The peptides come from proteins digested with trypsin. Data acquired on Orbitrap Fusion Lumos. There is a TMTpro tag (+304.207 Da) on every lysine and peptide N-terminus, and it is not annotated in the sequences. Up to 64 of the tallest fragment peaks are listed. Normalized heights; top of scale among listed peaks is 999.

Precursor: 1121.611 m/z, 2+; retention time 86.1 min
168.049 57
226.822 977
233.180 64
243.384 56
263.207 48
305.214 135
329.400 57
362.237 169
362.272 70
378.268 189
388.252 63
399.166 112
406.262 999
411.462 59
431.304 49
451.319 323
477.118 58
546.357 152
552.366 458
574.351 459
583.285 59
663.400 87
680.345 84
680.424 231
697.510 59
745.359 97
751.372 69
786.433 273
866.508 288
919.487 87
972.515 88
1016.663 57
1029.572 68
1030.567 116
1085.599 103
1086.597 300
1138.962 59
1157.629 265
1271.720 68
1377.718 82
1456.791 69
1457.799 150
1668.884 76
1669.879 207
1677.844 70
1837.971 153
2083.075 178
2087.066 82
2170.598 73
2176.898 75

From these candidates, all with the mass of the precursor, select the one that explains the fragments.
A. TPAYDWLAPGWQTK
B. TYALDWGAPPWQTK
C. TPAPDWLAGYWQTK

C, TPAPDWLAGYWQTK. Matched b and y ion counts: 7 for A, 5 for B and 14 for C.

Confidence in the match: 99%
Fragment matches: b1 at 406.262, b3 at 574.351, y2 at 552.366, y1 at 451.319, y6 at 1086.597, y4 at 866.508, b5 at 786.433, y7 at 1157.629, y3 at 680.424, a1 at 378.268, a3 at 546.357, whole tag at 305.214, PDW internal at 399.166, b7 at 1085.599, b6 at 972.515, y3-NH3 at 663.400, PAPDWL internal at 680.345, y11 at 1668.884, y9 at 1456.791, y5 at 1029.572, PDWLA internal at 583.285